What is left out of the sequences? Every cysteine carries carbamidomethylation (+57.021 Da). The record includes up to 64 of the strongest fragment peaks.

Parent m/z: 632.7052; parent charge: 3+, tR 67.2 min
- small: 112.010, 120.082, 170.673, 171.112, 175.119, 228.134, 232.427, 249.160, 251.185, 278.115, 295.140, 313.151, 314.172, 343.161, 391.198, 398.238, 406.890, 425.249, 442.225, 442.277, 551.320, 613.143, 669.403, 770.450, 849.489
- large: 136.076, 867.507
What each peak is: 175.12: y1 +R | 442.28: y4 +PVA | 669.40: y6 +NL | 770.45: y7 +T | 867.51: y8 +P | 391.20: b3 +IYN | 425.25: y4-NH3 | 849.49: y8-H2O | 249.16: a2 | 171.11: VA internal | 228.13: NL internal | 278.12: YN internal | 295.14: PTN-H2O internal | 313.15: PTN internal | 314.17: DVV internal | 343.16: NLD internal | 136.08: imm(Y)
Match: IYNLDVVVIPTNLPVAR (90%)
Mods: none; Calculated mass: 1895.0880 Da; Intensity explained: 87%; Order taken from the database: I1-N3, L4-I9, N12-L13, P14-A16

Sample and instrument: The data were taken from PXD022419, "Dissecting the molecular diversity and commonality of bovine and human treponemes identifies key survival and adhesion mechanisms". The enzyme used for digestion was trypsin. The data come from Q Exactive.